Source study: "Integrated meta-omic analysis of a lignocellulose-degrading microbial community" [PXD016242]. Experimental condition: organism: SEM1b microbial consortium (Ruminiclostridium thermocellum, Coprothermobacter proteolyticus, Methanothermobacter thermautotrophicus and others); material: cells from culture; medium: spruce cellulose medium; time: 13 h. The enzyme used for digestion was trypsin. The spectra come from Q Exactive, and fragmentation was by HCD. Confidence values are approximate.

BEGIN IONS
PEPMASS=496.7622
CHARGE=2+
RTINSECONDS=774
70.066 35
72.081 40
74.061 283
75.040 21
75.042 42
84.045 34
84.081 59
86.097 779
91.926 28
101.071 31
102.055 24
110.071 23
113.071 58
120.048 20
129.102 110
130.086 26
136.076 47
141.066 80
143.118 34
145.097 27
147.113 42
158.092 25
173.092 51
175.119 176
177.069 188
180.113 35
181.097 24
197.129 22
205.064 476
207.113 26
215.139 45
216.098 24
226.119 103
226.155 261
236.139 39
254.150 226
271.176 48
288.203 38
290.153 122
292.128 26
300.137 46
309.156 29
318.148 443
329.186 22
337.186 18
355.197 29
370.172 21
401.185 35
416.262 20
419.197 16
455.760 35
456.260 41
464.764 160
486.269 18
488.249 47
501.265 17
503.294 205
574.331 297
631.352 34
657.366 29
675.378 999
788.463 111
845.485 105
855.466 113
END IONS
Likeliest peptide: M(+15.99)GITASQIR
Estimated confidence: very high
Mods: oxidation on M1
Theoretical neutral mass: 991.5121 Da
Precursor mass error: -2.2 ppm
Share of listed intensity explained: 79%
Backbone bonds with an ion: 8 of 8
Precursor neutral mass: 991.510 Da
Residues the ladder does not order: none
Fragment matches:
- 74.061: Imm-T
- 84.045: Imm-Q-NH3
- 86.097: Imm-L/I
- 101.071: Imm-Q
- 120.048: a1
- 141.066: b2-CH4SO
- 145.097: int(TA-CO)
- 158.092: y1-NH3
- 173.092: int(TA)
- 175.119: y1
- 177.069: a2
- 197.129: int(IT-H2O)
- 205.064: b2
- 215.139: int(IT)
- 216.098: int(SQ)
- 254.150: b3-CH4SO
- 271.176: y2-NH3
- 288.203: y2
- 290.153: a3
- 300.137: b3-H2O
- 318.148: b3
- 329.186: y6-H2O++
- 355.197: b4-CH4SO
- 401.185: b4-H2O
- 416.262: y3
- 419.197: b4
- 464.764: p-CH4SO++
- 486.269: y4-NH3
- 488.249: p-NH3++
- 503.294: y4
- 574.331: y5
- 657.366: y6-H2O
- 675.378: y6
- 788.463: y7
- 845.485: y8